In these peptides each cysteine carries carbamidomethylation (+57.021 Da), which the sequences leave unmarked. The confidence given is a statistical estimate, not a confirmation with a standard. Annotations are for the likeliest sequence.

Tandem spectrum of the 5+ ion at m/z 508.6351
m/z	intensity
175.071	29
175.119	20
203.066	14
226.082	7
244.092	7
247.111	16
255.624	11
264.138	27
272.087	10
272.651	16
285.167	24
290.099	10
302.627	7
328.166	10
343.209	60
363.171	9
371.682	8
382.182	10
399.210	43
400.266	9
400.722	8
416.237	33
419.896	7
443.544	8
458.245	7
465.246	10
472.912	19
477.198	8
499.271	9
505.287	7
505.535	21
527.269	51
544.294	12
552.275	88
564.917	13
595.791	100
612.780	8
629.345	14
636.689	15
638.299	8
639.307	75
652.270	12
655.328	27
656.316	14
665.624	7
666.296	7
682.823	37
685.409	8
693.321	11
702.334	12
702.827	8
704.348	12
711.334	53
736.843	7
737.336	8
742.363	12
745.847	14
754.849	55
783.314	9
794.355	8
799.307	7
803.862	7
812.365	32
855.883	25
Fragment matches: y1 = 175.119 | y3 = 400.266 | y5 = 685.409 | y5(2+) = 343.209 | y6(2+) = 400.722 | y7(2+) = 465.246 | y9(2+) = 552.275 | y10(2+) = 595.791 | y11(2+) = 639.307 | y12(2+) = 682.823 | y13(2+) = 711.334 | y14(2+) = 754.849 | y15(2+) = 812.365 | y16(2+) = 855.883 | b2 = 285.167 | b3 = 399.210 | b4 = 527.269 | b4(2+) = 264.138 | b5 = 655.328 | b5(2+) = 328.166 | b6 = 742.363 | b6(2+) = 371.682 | y13-H2O(2+) = 702.334 | y13-NH3(2+) = 702.827 | y14-H2O(2+) = 745.847 | b3-NH3 = 382.182 | b4-NH3(2+) = 255.624 | b5-NH3 = 638.299 | b6-NH3(2+) = 363.171 | a4 = 499.271 | int. SS = 175.071 | int. SD = 203.066 | int. SSD-H2O = 272.087 | int. SSD = 290.099
ID: RQNQQSSSDSGSSSSSEDERPKR (0.99)
Protein's organism: Homo sapiens; Residues the ladder does not order: R1-Q2, E19-R20, P21-K22

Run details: Organism of origin: Homo sapiens. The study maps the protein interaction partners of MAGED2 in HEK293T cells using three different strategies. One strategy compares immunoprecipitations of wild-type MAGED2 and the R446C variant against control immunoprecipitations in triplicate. Sample conditions: strain: HEK293T; material: cells. Protease used: trypsin. Peptides were fragmented with HCD.